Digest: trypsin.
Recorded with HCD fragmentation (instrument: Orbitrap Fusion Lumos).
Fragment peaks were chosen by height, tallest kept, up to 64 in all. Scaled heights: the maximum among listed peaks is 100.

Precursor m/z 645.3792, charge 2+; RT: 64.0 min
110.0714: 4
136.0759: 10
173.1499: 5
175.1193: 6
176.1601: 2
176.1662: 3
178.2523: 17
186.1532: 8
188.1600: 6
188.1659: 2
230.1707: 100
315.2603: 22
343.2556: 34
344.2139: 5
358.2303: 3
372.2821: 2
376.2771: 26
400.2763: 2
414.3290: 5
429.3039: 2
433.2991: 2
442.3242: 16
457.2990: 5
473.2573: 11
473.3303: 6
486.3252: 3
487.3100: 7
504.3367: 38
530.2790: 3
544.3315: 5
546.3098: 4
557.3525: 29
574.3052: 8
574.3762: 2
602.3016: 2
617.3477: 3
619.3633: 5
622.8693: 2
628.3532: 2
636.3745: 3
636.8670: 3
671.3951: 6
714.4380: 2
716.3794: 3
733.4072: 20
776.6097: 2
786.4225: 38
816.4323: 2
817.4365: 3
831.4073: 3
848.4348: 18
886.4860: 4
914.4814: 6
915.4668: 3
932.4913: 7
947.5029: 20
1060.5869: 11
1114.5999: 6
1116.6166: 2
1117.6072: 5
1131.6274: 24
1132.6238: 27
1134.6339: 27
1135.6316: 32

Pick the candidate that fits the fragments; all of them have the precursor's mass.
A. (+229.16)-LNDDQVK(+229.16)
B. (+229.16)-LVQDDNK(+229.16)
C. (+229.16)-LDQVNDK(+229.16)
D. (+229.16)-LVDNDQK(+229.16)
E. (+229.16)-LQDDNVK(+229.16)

(D)
The number of matched b and y ions is 5 for A, 6 for B, 4 for C, 12 for D and 4 for E.

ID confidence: 0.99
Assignments:
whole tag: 230.1707
a1+: 315.2603
b1+: 343.2556
y1+: 376.2771
a2+: 414.3290
b2+: 442.3242
y2-H2O+: 486.3252
y2-NH3+: 487.3100
y2+: 504.3367
b3+: 557.3525
y3+: 619.3633
precursor-H2O++: 636.3745
precursor-NH3++: 636.8670
b4+: 671.3951
y4-NH3+: 716.3794
y4+: 733.4072
b5+: 786.4225
y5-NH3+: 831.4073
y5+: 848.4348
a6+: 886.4860
b6+: 914.4814
y6+: 947.5029